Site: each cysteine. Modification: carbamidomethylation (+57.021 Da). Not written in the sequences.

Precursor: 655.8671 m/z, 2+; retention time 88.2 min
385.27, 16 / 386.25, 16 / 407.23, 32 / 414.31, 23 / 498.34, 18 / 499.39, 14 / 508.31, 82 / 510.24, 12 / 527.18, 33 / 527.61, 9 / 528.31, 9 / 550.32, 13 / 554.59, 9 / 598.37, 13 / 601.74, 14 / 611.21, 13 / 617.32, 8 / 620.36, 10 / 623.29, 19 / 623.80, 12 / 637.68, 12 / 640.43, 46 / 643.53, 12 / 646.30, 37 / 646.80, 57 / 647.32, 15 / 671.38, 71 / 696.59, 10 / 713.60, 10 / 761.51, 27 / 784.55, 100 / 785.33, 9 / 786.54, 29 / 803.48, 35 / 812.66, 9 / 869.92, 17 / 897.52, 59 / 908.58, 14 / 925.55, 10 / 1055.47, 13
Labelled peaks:
* 407.23 = y3
* 508.31 = y4
* 671.38 = y5
* 784.55 = y6
* 897.52 = y7
* 414.31 = b4
* 640.43 = b6
* 803.48 = b7
* 510.24 = b5-NH3
* 786.54 = b7-NH3
* 646.80 = precursor-H2O(2+)
First choice: VSNLLIYTPYK, very high
Molecular formula: C63H99N13O17
Mass error: -6.5 ppm
Share of listed intensity explained: 56%
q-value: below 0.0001
Measured neutral mass: 1309.720 Da
Residues whose order the peaks leave open: V1-L4, P9-K11

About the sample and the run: The material is from Prymnesium parvum. Conditions of this sample: strain: 12B1; material: lyophilized cell pellet; extract: tryptic peptides (urea/SDS lysate). Digestion protease: trypsin. Spectra were acquired by CID fragmentation; the instrument was Orbitrap Fusion. Fragments were measured at unit resolution, so match them within 0.5 m/z.